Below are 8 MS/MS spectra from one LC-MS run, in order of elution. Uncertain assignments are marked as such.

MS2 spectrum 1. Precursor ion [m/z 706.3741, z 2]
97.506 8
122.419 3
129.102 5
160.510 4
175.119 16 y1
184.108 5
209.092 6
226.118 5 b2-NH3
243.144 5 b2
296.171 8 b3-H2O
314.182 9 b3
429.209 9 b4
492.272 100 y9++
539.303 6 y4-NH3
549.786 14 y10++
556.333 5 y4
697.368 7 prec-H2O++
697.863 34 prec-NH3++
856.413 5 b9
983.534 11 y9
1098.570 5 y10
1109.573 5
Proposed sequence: NKAN(deam)GGEALPQRR - highly likely
Intensity explained: 87% | Cleavages seen: 5 of 12

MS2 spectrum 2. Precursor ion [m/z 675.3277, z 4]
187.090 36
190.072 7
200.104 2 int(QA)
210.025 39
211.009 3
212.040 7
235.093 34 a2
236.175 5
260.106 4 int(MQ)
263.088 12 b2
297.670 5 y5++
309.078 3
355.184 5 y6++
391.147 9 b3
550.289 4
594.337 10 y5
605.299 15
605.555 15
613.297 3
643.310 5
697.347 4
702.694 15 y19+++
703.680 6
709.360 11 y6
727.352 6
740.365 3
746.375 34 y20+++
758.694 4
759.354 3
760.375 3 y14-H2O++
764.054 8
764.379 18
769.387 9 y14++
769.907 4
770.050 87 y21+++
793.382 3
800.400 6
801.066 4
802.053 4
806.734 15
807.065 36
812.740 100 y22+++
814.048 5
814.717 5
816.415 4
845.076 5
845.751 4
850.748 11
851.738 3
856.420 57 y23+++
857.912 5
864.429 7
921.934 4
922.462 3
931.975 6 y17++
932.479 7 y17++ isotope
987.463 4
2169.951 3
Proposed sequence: MMQAMSRPLN(deam)ADRTITGNDGRFSK - more likely than not; MMQAMSRPLNADRTITGN(deam)DGRFSK - less likely
The fragments leave the site open.

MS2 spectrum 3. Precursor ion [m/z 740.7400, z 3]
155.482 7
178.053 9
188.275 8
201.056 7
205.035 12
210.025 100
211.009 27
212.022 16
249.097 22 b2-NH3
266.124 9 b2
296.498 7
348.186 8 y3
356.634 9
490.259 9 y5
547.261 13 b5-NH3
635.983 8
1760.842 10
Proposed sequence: QHGIQVGPVRAPATGFIAANSK with an M+1 precursor - about even

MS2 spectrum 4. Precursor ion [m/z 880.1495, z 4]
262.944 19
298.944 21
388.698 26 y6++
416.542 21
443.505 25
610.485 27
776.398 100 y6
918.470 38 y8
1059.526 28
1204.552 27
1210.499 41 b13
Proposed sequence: GHPSPSGADMDSAPPSSHAEGTPVGGQSAAPLDFER with an M+1 precursor - about even

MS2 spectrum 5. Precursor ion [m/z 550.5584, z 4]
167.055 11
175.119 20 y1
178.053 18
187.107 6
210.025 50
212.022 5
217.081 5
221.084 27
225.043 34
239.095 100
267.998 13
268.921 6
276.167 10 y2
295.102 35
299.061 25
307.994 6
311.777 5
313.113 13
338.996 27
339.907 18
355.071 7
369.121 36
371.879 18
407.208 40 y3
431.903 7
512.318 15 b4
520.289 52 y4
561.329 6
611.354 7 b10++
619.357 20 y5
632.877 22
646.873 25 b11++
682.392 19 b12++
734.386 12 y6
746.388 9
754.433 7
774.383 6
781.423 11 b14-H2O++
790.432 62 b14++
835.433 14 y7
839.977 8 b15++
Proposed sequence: RLLEPQLRSQAATDVLMTR with an M+1 precursor - almost certain
Intensity explained: 38% | Cleavages seen: 10 of 18

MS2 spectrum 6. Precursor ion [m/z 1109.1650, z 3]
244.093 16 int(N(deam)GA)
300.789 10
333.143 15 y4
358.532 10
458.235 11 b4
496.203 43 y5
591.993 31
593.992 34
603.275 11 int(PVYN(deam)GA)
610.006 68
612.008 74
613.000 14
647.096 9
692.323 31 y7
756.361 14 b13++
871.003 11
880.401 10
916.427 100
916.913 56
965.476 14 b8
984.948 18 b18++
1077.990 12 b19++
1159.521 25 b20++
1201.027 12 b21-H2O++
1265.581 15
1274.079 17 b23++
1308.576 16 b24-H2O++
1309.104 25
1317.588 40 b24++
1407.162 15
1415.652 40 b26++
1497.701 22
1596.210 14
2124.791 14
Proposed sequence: DSVRQLHEKSTDDTGSPDWYTGASPVYN(deam)GAA - more likely than not

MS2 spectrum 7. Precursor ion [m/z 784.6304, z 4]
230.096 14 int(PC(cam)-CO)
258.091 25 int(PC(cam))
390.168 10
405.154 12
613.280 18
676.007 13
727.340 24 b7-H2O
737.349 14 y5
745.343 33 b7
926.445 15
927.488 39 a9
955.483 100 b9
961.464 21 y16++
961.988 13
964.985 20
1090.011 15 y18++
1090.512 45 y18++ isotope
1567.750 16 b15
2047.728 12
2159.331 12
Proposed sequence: DVGRSETPLPC(cam)AGNIPVDRSQFPFC(cam)WK with an M+2 precursor - about even

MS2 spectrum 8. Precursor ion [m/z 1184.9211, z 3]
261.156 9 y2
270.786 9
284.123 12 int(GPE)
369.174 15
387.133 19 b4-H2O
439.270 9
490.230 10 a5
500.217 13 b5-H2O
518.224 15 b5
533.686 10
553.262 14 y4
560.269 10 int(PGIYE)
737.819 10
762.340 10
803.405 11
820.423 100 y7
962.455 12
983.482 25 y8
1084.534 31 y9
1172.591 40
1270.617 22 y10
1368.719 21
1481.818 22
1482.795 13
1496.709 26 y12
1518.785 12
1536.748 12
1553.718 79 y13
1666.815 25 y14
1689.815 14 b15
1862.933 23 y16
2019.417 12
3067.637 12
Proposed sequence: EGMSLPISIFKDQQDPVIGPEWTYPGIYENK with an M+1 precursor - highly likely
Intensity explained: 66% | Cleavages seen: 11 of 30

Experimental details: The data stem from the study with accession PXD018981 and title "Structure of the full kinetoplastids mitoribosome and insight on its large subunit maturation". The study's record names Leishmania tarentolae and Trypanosoma cruzi cruzi. The enzyme used for digestion was trypsin. Instrument of acquisition: Q Exactive.